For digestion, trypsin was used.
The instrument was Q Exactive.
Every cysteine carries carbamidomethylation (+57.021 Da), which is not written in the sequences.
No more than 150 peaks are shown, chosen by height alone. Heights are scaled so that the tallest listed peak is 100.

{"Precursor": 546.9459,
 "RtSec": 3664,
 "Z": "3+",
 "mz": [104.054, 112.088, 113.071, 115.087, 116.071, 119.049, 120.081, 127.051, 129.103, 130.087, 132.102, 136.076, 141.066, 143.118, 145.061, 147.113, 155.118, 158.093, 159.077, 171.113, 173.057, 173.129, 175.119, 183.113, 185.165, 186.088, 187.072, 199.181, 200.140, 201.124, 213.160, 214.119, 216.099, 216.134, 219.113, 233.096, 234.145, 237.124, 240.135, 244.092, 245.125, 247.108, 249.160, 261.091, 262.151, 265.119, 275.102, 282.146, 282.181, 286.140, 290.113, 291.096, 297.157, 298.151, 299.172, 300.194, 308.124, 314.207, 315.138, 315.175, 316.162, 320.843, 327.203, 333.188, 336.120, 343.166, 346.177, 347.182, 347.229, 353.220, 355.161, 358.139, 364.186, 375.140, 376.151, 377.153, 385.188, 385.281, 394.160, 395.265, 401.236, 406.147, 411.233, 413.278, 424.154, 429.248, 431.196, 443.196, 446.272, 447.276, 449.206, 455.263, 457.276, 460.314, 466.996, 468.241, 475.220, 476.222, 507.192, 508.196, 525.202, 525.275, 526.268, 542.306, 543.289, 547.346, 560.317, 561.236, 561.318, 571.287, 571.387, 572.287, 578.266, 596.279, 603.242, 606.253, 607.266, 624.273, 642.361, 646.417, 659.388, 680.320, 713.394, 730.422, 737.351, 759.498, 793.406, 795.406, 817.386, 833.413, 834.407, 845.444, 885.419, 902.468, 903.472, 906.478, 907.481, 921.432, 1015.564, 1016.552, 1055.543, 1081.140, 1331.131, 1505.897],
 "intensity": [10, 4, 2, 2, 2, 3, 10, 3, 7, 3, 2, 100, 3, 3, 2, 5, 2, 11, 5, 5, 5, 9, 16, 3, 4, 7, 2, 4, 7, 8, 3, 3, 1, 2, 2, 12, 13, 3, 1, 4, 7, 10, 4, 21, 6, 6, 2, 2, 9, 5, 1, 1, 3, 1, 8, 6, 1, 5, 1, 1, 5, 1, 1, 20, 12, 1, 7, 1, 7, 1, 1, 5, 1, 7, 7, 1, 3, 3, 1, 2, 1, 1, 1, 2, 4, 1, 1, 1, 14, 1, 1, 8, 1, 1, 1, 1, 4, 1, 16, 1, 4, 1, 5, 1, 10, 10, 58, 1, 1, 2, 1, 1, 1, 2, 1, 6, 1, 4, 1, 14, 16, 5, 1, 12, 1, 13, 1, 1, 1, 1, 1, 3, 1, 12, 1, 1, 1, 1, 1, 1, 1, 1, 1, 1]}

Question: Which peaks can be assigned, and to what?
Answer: [(175.119, "y1"), (262.151, "y2"), (333.188, "y3"), (446.272, "y4"), (560.317, "y5"), (659.388, "y6"), (730.422, "y7"), (845.444, "y8"), (902.468, "y9"), (1015.564, "y10"), (261.091, "b2"), (424.154, "b3"), (525.202, "b4"), (624.273, "b5"), (737.351, "b6"), (158.093, "y1-NH3"), (245.125, "y2-NH3"), (315.175, "y3-H2O"), (316.162, "y3-NH3"), (429.248, "y4-NH3"), (542.306, "y5-H2O"), (543.289, "y5-NH3"), (642.361, "y6-NH3"), (713.394, "y7-NH3"), (406.147, "b3-H2O"), (507.192, "b4-H2O"), (606.253, "b5-H2O"), (233.096, "a2"), (596.279, "a5"), (141.066, "internal AS-H2O"), (143.118, "internal IG-CO"), (159.077, "internal AS"), (171.113, "internal IG"), (173.129, "internal TV-CO"), (183.113, "internal TV-H2O"), (185.165, "internal VI-CO"), (187.072, "internal DA"), (201.124, "internal TV"), (213.160, "internal VI"), (214.119, "internal VN"), (237.124, "internal YT-CO"), (244.092, "internal GDA"), (247.108, "internal YT-H2O"), (265.119, "internal YT"), (286.140, "internal IGD"), (299.172, "internal NLA"), (314.207, "internal TVI"), (327.203, "internal VNL"), (346.177, "internal YTV-H2O"), (364.186, "internal YTV"), (376.151, "internal EYT-H2O"), (394.160, "internal EYT"), (104.054, "Imm-M"), (112.088, "Imm-R-NH3"), (136.076, "Imm-Y"), (347.182, "internal YTV-H2O iso1"), (377.153, "internal EYT-H2O iso1"), (447.276, "y4 iso1"), (508.196, "b4-H2O iso1"), (561.318, "y5 iso1"), (903.472, "y9 iso1")]

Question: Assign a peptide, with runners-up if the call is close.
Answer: MEYTVIGDAVNLASR (confident)
Another precursor seems to contribute: DGYLVSLISK, charge 2, m/z 547.81; its peaks: y1 147.113, b2 173.057, y2 234.145, b3 336.120, y3 347.229, b4 449.206, y4 460.314, y5 547.346, y6 646.417, y7 759.498